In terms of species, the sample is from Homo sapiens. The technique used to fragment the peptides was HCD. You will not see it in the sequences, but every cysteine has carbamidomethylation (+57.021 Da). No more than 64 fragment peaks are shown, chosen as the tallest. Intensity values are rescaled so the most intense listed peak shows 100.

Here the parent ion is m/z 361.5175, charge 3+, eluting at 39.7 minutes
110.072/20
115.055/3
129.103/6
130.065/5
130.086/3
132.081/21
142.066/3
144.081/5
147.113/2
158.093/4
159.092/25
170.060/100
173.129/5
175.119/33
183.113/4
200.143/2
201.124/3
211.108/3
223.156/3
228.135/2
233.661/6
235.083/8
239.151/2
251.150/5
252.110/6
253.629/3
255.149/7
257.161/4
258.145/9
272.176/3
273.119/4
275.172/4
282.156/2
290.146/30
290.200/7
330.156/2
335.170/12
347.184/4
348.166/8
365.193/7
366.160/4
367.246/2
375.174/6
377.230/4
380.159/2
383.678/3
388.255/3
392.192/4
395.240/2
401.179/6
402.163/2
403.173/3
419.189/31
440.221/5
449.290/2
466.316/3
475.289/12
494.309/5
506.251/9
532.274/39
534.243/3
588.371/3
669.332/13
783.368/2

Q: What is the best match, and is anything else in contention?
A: WLNHLEDR
Conf.: confident, 99%

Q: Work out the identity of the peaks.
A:
- 532.274: y4
- 175.119: y1
- 419.189: y3
- 290.146: y2
- 159.092: Imm-W
- 110.072: Imm-H
- 669.332: y5
- 335.170: y5^2+
- 365.193: internal LNH
- 252.110: internal NH
- 401.179: y3-H2O
- 251.150: internal HL
- 440.221: y7-NH3^2+
- 392.192: y6^2+
- 273.119: y2-NH3
- 158.093: y1-NH3
- 383.678: y6-NH3^2+
- 272.176: a2
- 223.156: internal HL-CO
- 534.243: b4-NH3
- 402.163: y3-NH3
- 228.135: internal LN
- 783.368: y6